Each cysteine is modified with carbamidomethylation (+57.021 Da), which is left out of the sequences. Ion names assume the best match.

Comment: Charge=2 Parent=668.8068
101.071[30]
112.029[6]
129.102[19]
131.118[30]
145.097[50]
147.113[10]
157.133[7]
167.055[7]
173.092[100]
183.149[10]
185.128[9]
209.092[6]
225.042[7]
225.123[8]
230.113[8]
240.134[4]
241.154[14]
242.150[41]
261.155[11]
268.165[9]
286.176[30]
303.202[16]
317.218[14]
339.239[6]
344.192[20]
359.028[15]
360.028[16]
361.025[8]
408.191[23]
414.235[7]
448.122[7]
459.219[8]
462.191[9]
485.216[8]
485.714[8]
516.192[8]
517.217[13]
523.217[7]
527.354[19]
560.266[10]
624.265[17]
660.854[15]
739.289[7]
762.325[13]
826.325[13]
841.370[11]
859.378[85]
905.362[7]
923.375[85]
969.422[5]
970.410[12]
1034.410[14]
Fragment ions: 147.11 is y1 +K; 261.16 is y3 +GG; 408.19 is y4 +M[Oxidation]; 523.22 is y5 +D; 624.27 is y6 +T; 739.29 is y7 +D; 826.33 is y8 +S; 923.38 is y9 +P; 462.19 is y9^2+; 173.09 is b2 +TA; 286.18 is b3 +I; 414.24 is b4 +Q; 129.10 is y1-H2O; 344.19 is y4-CH4SO; 459.22 is y5-CH4SO; 560.27 is y6-CH4SO; 762.33 is y8-CH4SO; 859.38 is y9-CH4SO; 905.36 is y9-H2O; 1034.41 is y10-NH3; 517.22 is y10-H2O^2+; 268.17 is b3-H2O; 145.10 is a2; 157.13 is internal-AI-CO; 185.13 is internal-AI; 242.15 is internal-IQ; 516.19 is internal-PSDTD; 101.07 is Q immonium
Leading candidate: TAIQPSDTDM[Oxidation]GGK [almost certain, 99%]
Modified residues: oxidation on M10; Precursor error: +1.0 ppm; Matched intensity: 72%; Cleavages seen: 10 of 12; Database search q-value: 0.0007; Protein's organism: Synechococcus elongatus; Precursor neutral mass: 1335.599 Da; Cleavage: one end was not made by the enzyme; Order taken from the database: T1-A2

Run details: This sample is of Synechococcus elongatus PCC 7942 = FACHB-805 origin. The study examines how thylakoid membranes and photosynthetic complexes are formed in the cyanobacterium Synechococcus elongatus PCC 7942. Thylakoid biogenesis was modulated by light: cultures were grown 14 days under growth light or high light, then the high-light culture was moved to low light for 5 days. Thylakoid membrane proteomes were compared across these stages by label-free quantification. Conditions of this sample: strain: PCC 7942; material: isolated thylakoid membranes; genotype: wild type; medium: BG11; treatment: growth light (40 µmol photons m-2 s-1); time: 14 days. The peptides come from proteins digested with trypsin. Instrument | Q Exactive.